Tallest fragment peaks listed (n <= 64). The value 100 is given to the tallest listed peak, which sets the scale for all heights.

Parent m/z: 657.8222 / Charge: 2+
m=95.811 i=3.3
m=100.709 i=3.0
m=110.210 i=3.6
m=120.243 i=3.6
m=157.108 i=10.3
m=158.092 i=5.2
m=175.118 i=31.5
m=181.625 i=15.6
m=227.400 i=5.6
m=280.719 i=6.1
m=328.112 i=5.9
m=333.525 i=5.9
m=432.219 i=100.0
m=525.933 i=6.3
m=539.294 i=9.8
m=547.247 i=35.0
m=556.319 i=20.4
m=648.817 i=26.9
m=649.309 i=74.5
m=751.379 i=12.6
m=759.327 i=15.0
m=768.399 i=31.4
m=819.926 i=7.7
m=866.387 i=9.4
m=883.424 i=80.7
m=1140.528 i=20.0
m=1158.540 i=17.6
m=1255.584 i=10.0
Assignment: RSIAQPDDAGER
Posterior probability: 90%
Precursor error: -1.9 ppm | Explained intensity: 86% | Order not fixed by the main ion series: S2-Q5, P6-D7, A9-E11
Fragment annotation:
mz,ion
157.108,y1-H2O
158.092,y1-NH3
175.118,y1
328.112,internal PDD
432.219,y4
539.294,b5-NH3
547.247,y5
556.319,b5
648.817,p-H2O(2+)
649.309,p-NH3(2+)
751.379,b7-NH3
759.327,y7
768.399,b7
883.424,b8
1140.528,b11
1158.540,y11

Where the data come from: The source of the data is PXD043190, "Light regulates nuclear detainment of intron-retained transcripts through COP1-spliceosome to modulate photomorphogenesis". Origin (species): Arabidopsis thaliana. The sample: genotype: DCS1 overexpression (YFP tag); treatment: immunoprecipitation bait DCS1 (YFP tag). Enzyme: trypsin. Note that the data were acquired on Orbitrap Fusion with HCD fragmentation.